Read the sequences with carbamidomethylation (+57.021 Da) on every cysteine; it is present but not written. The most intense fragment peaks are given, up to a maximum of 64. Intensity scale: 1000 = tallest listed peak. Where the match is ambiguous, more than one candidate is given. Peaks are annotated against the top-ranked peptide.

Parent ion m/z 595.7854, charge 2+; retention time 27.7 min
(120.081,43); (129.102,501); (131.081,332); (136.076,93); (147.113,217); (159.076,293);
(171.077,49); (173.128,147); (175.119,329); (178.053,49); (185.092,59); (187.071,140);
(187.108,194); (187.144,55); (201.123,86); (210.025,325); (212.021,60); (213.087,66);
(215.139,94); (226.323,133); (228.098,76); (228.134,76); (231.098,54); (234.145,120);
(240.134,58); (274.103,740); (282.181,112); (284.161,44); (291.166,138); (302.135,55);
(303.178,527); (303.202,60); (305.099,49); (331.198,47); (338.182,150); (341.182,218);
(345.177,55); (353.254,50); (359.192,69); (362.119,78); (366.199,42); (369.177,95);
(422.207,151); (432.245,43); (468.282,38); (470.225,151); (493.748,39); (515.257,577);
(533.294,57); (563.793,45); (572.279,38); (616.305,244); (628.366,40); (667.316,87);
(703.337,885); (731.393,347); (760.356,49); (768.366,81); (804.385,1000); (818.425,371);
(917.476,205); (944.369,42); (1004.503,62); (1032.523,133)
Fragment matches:
159.076 → a2
173.128 → int SL-CO
175.119 → y1
185.092 → int PD-CO
187.071 → b2
187.144 → int LT-CO
201.123 → int SL
213.087 → int PD
215.139 → int LT
274.103 → b3
303.178 → y3
359.192 → int GSLT
369.177 → b4-H2O
470.225 → b5-H2O
493.748 → y10-H2O^2+
515.257 → y5
616.305 → y6
703.337 → y7
804.385 → y8
917.476 → y9
1004.503 → y10
Matches:
#1 EGSLTSTPDGAR | 99%
Modifications: none | Calculated mass: 1189.5575 Da | Precursor mass error: -1.0 ppm | Cleavages seen: 8 of 11 | Protein match: Brevican core protein (Bcan, P55068) | Protein positions: 527-538 | Stretches of unproven order: E1-G2, P8-D9, G10-A11

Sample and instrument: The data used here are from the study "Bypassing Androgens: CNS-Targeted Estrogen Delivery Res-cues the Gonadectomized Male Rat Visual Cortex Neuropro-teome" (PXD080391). Species sampled: Rattus norvegicus. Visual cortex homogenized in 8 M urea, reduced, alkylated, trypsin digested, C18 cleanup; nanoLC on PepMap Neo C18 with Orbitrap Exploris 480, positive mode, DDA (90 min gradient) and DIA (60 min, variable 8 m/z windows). Sample details: strain: Brown Norway; material: visual cortex. Enzymatic digestion was performed using trypsin. The instrument used was Orbitrap Exploris 480.